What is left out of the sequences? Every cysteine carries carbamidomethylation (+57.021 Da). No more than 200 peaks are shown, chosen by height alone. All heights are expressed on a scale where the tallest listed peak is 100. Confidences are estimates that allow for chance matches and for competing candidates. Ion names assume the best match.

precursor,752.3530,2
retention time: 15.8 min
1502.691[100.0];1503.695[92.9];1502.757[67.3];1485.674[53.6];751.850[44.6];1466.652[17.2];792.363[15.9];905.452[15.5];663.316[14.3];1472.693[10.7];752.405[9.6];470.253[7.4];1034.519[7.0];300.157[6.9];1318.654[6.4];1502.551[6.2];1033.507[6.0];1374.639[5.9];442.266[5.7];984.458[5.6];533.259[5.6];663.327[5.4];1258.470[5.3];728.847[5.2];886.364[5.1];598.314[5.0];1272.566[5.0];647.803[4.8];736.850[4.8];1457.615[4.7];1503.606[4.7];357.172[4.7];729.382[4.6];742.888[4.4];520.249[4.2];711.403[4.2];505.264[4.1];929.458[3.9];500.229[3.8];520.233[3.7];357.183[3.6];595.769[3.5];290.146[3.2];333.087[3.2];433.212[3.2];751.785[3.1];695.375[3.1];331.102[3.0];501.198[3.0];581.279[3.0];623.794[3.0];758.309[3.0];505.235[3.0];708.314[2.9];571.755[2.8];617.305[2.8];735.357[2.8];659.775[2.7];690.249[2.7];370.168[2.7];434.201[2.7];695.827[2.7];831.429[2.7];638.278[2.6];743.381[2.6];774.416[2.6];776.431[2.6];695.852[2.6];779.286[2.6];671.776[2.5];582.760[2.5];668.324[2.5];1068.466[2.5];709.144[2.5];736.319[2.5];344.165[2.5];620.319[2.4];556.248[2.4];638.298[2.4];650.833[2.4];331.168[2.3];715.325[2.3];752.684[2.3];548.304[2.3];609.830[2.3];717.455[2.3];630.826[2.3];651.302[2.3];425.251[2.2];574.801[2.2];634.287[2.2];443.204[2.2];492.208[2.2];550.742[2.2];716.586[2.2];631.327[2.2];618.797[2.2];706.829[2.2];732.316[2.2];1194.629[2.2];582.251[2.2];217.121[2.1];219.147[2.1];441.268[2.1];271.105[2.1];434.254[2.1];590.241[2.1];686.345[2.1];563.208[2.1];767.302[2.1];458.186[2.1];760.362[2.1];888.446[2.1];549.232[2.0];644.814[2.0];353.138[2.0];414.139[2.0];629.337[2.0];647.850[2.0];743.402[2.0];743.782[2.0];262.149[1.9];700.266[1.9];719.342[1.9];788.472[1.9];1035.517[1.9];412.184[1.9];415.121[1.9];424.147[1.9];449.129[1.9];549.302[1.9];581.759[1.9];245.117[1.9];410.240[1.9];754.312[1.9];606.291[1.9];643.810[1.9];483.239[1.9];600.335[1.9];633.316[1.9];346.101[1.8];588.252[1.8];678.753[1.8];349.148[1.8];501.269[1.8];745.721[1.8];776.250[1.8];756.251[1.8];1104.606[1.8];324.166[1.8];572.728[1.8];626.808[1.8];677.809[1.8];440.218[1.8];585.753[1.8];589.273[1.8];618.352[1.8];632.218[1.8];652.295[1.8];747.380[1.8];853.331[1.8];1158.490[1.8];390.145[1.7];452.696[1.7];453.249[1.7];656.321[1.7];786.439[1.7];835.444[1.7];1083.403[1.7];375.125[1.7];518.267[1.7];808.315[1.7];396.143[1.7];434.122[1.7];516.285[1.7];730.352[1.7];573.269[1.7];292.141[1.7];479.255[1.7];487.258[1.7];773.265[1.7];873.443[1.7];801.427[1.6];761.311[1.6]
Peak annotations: 262.15 y2 | 433.21 y4 | 487.26 b4-H2O | 500.23 y9^2 | 505.26 b4 | 520.25 y5 | 581.76 y10^2 | 600.34 b5-H2O | 618.35 b5 | 638.30 y11^2 | 729.38 b6-NH3 | 758.31 y7 | 886.36 y8 | 984.46 b8 | 1374.64 y12 | 1503.70 precursor
Peptide candidates:
* EVLYIQDVSGNSR with an aluminium ion in place of three protons (+23.958 Da) (unlocalised) [35%]
* something else [65%]

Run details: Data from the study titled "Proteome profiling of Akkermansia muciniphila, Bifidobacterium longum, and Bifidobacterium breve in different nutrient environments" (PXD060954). Taxonomy: Akkermansia muciniphila ATCC BAA-835. Recorded for this sample: strain: ATCC BAA-835; treatment: monoculture; medium: BHI base medium; material: cell pellet; time: 24 h. The digestion used trypsin. Acquisition was done on timsTOF Pro.